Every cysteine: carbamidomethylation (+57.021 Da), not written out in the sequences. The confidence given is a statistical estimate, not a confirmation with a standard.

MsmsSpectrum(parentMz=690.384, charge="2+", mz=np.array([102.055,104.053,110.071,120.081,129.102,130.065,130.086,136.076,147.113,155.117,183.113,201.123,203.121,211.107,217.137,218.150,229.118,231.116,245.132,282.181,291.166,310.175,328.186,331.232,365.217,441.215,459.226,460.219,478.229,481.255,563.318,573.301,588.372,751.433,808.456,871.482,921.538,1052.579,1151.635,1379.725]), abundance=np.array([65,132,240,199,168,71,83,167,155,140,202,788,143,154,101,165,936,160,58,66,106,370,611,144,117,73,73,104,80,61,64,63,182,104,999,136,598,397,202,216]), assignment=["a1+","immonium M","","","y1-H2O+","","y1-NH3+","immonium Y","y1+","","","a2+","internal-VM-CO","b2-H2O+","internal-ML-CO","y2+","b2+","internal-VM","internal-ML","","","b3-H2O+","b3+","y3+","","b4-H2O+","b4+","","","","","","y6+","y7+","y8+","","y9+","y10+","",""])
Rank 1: EVVMLGYGSLIAK [99%]
Mods: none
Calculated mass: 1378.7530 Da
Intensity explained: 77%
Bond coverage: 9 of 12
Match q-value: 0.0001
Observed mass: 1378.753 Da
Stretches of unproven order: E1-V2, G8-L10

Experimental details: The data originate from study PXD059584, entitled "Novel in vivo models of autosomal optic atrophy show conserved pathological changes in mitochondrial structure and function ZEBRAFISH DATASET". Origin (species): Danio rerio. Recorded for this sample: material: larval heads. The proteins were cleaved with trypsin. Tandem mass spectra were obtained on Q Exactive. Note that fragments of known charge are reported as if singly charged.